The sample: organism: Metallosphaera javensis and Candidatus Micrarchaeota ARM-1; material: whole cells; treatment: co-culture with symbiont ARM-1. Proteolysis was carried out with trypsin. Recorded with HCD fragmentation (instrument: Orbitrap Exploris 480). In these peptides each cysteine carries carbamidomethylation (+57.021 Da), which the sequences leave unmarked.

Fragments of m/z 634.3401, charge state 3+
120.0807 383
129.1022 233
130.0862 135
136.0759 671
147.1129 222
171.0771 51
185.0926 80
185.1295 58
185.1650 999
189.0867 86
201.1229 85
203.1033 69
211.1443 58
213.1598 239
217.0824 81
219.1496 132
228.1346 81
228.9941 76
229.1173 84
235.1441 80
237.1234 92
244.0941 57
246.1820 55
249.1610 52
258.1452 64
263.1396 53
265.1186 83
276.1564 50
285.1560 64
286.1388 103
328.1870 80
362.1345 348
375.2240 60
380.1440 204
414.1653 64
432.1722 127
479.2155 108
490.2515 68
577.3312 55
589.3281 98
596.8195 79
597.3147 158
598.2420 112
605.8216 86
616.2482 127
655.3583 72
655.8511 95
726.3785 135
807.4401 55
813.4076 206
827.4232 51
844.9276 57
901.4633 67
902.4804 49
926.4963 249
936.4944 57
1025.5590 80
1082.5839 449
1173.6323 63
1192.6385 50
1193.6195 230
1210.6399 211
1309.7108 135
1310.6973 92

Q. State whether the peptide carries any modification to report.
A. The answer is no.

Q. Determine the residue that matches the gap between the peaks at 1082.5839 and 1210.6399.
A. The difference is 128.0560, which corresponds to glutamine (Q), residue mass 128.0586.

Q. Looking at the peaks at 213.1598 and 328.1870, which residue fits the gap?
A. Observed difference: 115.0272. Matching residue: aspartate (D). Residue mass: 115.0269.

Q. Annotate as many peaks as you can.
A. y1 +K = 147.11 | y2 +E = 276.16 | y3 +V = 375.22 | y4 +D = 490.25 | y6 +HV = 726.38 | y7 +S = 813.41 | y8 +L = 926.50 | y9 +V = 1025.56 | y10 +G = 1082.58 | y11 +Q = 1210.64 | y11²⁺ = 605.82 | y12 +V = 1309.71 | y12²⁺ = 655.36 | y15²⁺ +DTY = 844.93 | y16²⁺ +I = 901.46 | b2 +VI = 213.16 | b3 +D = 328.19 | y1-H2O = 129.10 | y1-NH3 = 130.09 | y2-H2O = 258.15 | y11-H2O = 1192.64 | y11-NH3 = 1193.62 | y11-H2O²⁺ = 596.82 | y11-NH3²⁺ = 597.31 | a2 = 185.17 | DT-CO internal = 189.09 | LS internal = 201.12 | DT internal = 217.08 | VQ internal = 228.13 | ID internal = 229.12 | YV-CO internal = 235.14 | TY-CO internal = 237.12 | YV internal = 263.14 | TY internal = 265.12 | VQG internal = 285.16 | DTY-H2O internal = 362.13 | DTY internal = 380.14 | DTYV internal = 479.22 | immonium Y = 136.08

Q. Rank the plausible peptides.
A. VIDTYVQGVLSHVDVEK
ID confidence: 0.99
Also possible: none

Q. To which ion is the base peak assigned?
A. m/z 185.1650 is identified as a2, representing the first 2 residues (VI), charge 1+, minus CO.